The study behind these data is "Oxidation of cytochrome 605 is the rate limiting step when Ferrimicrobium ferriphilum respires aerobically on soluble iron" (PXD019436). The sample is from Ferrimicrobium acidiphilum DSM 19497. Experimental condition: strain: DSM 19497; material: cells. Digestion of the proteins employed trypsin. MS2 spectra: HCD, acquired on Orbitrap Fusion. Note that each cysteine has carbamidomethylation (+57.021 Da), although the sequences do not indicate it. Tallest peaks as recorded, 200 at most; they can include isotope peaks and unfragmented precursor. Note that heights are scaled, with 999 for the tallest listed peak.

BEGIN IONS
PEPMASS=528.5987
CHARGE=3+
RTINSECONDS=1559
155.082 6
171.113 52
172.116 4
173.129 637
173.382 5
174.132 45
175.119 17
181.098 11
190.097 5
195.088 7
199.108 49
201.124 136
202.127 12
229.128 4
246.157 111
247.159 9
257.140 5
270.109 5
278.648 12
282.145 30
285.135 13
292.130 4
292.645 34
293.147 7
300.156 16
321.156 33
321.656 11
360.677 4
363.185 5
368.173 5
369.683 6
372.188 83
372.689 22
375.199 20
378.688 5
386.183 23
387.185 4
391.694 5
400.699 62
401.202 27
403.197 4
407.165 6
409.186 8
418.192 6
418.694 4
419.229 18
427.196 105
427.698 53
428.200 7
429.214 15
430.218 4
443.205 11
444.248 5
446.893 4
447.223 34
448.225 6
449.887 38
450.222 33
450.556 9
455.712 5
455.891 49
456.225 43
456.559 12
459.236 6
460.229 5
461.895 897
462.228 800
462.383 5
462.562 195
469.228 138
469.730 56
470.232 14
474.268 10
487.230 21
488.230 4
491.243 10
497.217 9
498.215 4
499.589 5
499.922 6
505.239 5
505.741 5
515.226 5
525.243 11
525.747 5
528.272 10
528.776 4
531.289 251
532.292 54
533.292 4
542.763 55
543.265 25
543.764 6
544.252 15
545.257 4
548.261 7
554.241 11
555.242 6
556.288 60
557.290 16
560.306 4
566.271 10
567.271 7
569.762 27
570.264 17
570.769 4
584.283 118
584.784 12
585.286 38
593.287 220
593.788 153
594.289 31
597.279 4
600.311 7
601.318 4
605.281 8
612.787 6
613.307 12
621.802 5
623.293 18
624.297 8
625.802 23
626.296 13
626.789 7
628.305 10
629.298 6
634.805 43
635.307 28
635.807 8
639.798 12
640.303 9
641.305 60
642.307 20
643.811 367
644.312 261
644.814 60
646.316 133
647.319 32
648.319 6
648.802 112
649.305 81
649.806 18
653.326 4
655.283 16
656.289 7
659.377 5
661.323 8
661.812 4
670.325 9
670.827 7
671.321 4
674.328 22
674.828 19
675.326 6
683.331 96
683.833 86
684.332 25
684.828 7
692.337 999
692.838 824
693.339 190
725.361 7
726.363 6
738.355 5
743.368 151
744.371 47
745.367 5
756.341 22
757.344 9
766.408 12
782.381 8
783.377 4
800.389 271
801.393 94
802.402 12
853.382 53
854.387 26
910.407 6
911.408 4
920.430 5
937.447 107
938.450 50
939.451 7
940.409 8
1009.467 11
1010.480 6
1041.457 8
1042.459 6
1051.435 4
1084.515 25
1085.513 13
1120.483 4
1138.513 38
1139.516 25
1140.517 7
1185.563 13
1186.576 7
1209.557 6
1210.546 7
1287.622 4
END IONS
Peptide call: SLPTTFHGPN[Deamidated]GVEAR
Confidence in the match: confident
Alternatives: none in contention
Formula: C69H106N20O23
Precursor error: +0.2 ppm
Backbone bonds with an ion: 14 of 14
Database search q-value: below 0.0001
Protein: N,N-dimethylformamidase beta subunit-like C-terminal domain-containing protein (FEAC_25180, A0A0D8FRJ6)
Order taken from the database: none
Peak labels: y13++ (692.337); y13+++ (461.895); y13++ isotope (692.838); y13+++ isotope (462.228); a2+ (173.129); y12++ (643.811); y8+ (800.389); y12++ isotope (644.312); y5+ (531.289); y11++ (593.287); y13+++ 2nd isotope (462.562); y13++ 2nd isotope (693.339); y11++ isotope (593.788); y7+ (743.368); y9++ (469.228); b2+ (201.124); y6+ (646.316); y11-H2O++ (584.283); y2+ (246.157); y9+ (937.447); y13-H2O++ (683.331); y8+ isotope (801.393); y13-H2O++ isotope (683.833); y7++ (372.188); y8++ (400.699); y12++ 2nd isotope (644.814); int(PTTFHG) (641.305); y9++ isotope (469.730); y10++ (542.763); y5+ isotope (532.292); int(PT-CO) (171.113); y9+ isotope (938.450); int(PT) (199.108); y7+ isotope (744.371); a2+ isotope (174.132); y12-H2O++ (634.805); int(PTTF) (447.223); y6+ isotope (647.319); y11++ 2nd isotope (594.289); int(PTT-H2O) (282.145); y12-H2O++ isotope (635.307); y8++ isotope (401.202); y10++ isotope (543.265); y13-H2O++ 2nd isotope (684.332); y10+ (1084.515); int(TFH) (386.183); y7++ isotope (372.689); int(TTFH) (487.230); y3+ (375.199); int(PTTFHG) isotope (642.307); y1+ (175.119); int(PTT) (300.156); y9++ 2nd isotope (470.232); int(FH) (285.135); y11+ (1185.563); y10+ isotope (1085.513); y8+ 2nd isotope (802.402); b2+ isotope (202.127); y11-H2O++ isotope (584.784); int(PT-H2O) (181.098); int(TFHG) (443.205); y6-H2O+ (628.305); y4+ (474.268); y2+ isotope (247.159); y8-H2O+ (782.381); y12-H2O++ 2nd isotope (635.807); y7-H2O+ (725.361); y11+ isotope (1186.576); y9+ 2nd isotope (939.451); y13-H2O++ 3rd isotope (684.828); int(HG) (195.088); int(HGPN[Deamidated]) (407.165); y10++ 2nd isotope (543.764); int(GP) (155.082); y6+ 2nd isotope (648.319); int(PTTF) isotope (448.225); y7-H2O+ isotope (726.363); y14+++ isotope (499.922); y8-H2O++ (391.694); int(TFH-H2O) (368.173); int(GPN[Deamidated]) (270.109); y7-H2O++ (363.185); y9-NH3+ (920.430); y5-H2O++ (257.140); y14+++ (499.589); y2-NH3+ (229.128); int(TTFH) isotope (488.230); int(PT-CO) isotope (172.116); y5+ 2nd isotope (533.292); int(TFH) isotope (387.185); y8-H2O+ isotope (783.377)